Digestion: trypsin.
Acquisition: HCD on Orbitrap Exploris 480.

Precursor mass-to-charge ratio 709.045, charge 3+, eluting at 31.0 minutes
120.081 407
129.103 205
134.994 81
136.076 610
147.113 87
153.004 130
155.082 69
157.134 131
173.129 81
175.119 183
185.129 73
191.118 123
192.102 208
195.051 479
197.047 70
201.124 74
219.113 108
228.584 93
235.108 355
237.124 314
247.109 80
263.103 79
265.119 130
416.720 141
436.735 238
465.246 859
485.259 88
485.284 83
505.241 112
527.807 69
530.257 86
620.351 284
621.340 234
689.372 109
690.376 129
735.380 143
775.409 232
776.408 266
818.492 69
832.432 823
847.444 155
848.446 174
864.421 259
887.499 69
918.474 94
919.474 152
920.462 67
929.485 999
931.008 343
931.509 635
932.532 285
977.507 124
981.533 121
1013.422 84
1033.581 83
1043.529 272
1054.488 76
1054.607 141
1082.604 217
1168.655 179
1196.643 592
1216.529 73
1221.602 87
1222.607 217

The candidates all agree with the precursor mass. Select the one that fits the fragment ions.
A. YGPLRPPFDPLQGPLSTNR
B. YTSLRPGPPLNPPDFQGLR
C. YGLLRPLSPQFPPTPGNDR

Result: B, YTSLRPGPPLNPPDFQGLR.

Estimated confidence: very strong, 99%
Ions assigned:
- imm(F), 120.081
- imm(Y), 136.076
- int PG, 155.082
- int SL-CO, 173.129
- y1, 175.119
- int SL, 201.124
- int DF-CO, 235.108
- a2, 237.124
- b2-H2O, 247.109
- int DF, 263.103
- b2, 265.119
- y7(2+), 416.720
- b8(2+), 436.735
- y8(2+), 465.246
- b9(2+), 485.259
- y5, 620.351
- b5, 621.340
- y6, 735.380
- b7, 775.409
- y7, 832.432
- y16(2+), 887.499
- b17(2+), 919.474
- y8, 929.485
- y17(2+), 931.008
- y17(2+)+i, 931.509
- y18(2+), 981.533
- y9, 1043.529
- a10, 1054.607
- b10, 1082.604
- a11, 1168.655
- b11, 1196.643